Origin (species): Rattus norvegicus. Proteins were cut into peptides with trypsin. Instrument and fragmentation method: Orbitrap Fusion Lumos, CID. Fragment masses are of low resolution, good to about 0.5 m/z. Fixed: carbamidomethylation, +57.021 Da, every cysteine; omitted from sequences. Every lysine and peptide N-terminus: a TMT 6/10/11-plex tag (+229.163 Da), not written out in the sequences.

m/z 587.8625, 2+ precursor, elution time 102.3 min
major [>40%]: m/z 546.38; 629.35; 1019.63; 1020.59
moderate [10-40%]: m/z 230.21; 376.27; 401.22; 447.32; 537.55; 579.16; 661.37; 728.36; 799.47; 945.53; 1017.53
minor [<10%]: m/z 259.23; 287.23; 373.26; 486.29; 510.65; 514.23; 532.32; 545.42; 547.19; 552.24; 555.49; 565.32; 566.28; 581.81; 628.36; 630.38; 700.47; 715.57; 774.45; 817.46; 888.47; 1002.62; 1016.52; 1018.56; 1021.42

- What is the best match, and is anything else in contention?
  * GNLDVAK	99%

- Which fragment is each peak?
  376.27	y1
447.32	y2
546.38	y3
661.37	y4
774.45	y5
888.47	y6
287.23	b1
401.22	b2
514.23	b3
629.35	b4
728.36	b5
799.47	b6
259.23	a1
373.26	a2
486.29	a3
700.47	a5
579.16	parent-18^2
547.19	y3 13C
630.38	b4 13C